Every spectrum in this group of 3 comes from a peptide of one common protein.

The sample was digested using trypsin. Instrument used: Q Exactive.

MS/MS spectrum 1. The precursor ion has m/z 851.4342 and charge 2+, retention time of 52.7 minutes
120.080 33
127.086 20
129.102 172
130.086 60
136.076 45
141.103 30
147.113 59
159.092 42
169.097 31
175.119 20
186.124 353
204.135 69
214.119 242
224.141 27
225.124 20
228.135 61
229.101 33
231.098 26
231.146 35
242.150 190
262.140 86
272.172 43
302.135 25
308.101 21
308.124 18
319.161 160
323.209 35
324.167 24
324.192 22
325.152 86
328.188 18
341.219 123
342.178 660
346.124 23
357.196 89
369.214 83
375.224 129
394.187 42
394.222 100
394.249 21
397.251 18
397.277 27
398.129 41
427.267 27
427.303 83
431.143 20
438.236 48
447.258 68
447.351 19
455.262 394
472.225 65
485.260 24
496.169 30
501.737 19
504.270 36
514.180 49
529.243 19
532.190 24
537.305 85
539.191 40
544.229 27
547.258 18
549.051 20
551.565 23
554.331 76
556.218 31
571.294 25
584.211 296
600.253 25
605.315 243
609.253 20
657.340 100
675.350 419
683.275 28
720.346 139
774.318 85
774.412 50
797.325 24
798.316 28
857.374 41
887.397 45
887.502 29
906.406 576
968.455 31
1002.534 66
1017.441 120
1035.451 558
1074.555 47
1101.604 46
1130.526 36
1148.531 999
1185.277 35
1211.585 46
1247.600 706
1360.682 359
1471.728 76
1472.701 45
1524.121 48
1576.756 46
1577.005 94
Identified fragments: 147.11: y1, 262.14: y2, 375.22: y3, 504.27: y4, 605.32: y5, 720.35: y6, 906.41: y8, 1035.45: y9, 1148.53: y10, 1247.60: y11, 1360.68: y12, 214.12: b2, 342.18: b3, 455.26: b4, 554.33: b5, 129.10: y1-H2O, 130.09: y1-NH3, 1017.44: y9-H2O, 1130.53: y10-H2O, 1471.73: y13-NH3, 324.17: b3-H2O, 325.15: b3-NH3, 438.24: b4-NH3, 537.31: b5-NH3, 186.12: a2, 427.27: a4, 228.14: internal VQ, 231.10: internal TE, 242.15: internal QL, 341.22: internal VQL, 346.12: internal EDT, 431.14: internal EGED
Possible peptides:
1. NVQLVIEGEDTELDK - confident

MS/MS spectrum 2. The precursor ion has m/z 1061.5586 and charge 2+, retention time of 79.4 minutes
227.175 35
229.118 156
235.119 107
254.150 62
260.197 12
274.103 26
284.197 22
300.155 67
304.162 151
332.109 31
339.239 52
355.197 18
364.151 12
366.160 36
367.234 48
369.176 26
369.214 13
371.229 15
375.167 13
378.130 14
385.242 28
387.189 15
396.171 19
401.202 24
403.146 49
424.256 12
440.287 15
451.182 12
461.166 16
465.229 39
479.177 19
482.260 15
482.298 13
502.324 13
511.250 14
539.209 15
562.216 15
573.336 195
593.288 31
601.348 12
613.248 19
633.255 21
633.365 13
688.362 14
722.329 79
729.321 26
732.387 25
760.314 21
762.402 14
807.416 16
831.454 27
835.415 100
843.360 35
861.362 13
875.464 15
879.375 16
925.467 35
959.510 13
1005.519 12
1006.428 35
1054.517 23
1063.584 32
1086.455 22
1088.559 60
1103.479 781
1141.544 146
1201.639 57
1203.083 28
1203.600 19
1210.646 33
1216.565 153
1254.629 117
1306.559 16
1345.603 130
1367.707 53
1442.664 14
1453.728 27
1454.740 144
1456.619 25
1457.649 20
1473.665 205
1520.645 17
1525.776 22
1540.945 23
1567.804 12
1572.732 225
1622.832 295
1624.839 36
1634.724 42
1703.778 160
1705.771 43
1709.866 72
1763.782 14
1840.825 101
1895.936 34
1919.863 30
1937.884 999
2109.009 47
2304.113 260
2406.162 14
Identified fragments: 260.20: y2, 502.32: y4, 633.37: y5, 762.40: y6, 925.47: y7, 1054.52: y8, 1141.54: y9, 1254.63: y10, 1367.71: y11, 1454.74: y12, 1525.78: y13, 1622.83: y14, 1709.87: y15, 1895.94: y17, 227.18: b2, 284.20: b3, 371.23: y3-H2O, 482.26: b5-H2O
Possible peptides:
1. ILGESPASLLSEYEMLEIK - confident
Likely also present: DIATDDFTPVGIPHMVQEIPYNYFDER (3+), giving 229.12: b2, 300.16: b3, 304.16: y2, 401.20: b4, 729.32: y5, 843.36: y6, 879.38: b8, 1006.43: y7, 1103.48: y8, 1216.57: y9, 1345.60: y10, 1473.67: y11, 1572.73: y12, 1703.78: y13, 1840.83: y14, 1937.88: y15, 2304.11: y19

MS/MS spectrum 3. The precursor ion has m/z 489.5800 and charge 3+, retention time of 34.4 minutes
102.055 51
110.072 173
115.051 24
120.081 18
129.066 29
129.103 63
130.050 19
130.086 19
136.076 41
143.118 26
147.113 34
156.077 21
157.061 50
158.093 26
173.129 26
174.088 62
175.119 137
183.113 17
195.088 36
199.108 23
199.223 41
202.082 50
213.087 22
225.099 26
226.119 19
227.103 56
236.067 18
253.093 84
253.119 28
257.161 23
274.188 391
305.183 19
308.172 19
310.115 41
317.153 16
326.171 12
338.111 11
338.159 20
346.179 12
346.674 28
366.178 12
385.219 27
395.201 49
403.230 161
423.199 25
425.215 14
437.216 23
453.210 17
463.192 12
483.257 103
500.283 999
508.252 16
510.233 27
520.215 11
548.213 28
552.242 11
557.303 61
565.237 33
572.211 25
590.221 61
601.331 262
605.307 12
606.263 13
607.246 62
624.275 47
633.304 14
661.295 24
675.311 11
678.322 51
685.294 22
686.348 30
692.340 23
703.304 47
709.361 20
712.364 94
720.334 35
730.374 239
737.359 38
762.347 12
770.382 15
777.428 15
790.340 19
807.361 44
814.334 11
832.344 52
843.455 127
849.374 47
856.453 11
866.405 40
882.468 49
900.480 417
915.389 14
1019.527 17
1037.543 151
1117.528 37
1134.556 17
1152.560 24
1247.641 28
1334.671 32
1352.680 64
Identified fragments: 175.12: y1, 274.19: y2, 403.23: y3, 500.28: y4, 601.33: y5, 730.37: y6, 843.46: y7, 900.48: y8, 1037.54: y9, 1152.56: y10, 1352.68: y12, 202.08: b2, 624.28: b6, 737.36: b7, 866.41: b8, 158.09: y1-NH3, 257.16: y2-NH3, 385.22: y3-H2O, 483.26: y4-NH3, 712.36: y6-H2O, 882.47: y8-H2O, 1019.53: y9-H2O, 1134.56: y10-H2O, 1247.64: y11-H2O, 1334.67: y12-H2O, 606.26: b6-H2O, 607.25: b6-NH3, 720.33: b7-NH3, 849.37: b8-NH3, 174.09: a2, 709.36: a7, 195.09: internal HG, 199.11: internal TP, 225.10: internal DH-CO, 227.10: internal PE, 253.09: internal DH, 308.17: internal HGI, 310.12: internal DHG, 326.17: internal PEV, 366.18: internal LDH, 423.20: internal LDHG, 437.22: internal HGIE, 453.21: internal SLDH, 102.06: imm(E), 110.07: imm(H)
Possible peptides:
1. NSLDHGIETPEVR - confident

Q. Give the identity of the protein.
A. Chemotaxis protein CheA (cheA, A0A0B7GWL2, Treponema phagedenis).

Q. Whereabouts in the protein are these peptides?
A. ILGESPASLLSEYEMLEIK (161-179), NVQLVIEGEDTELDK (478-492), NSLDHGIETPEVR (508-520).

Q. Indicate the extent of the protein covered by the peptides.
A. The sequence coverage is 47 of 789 residues, equal to 6%.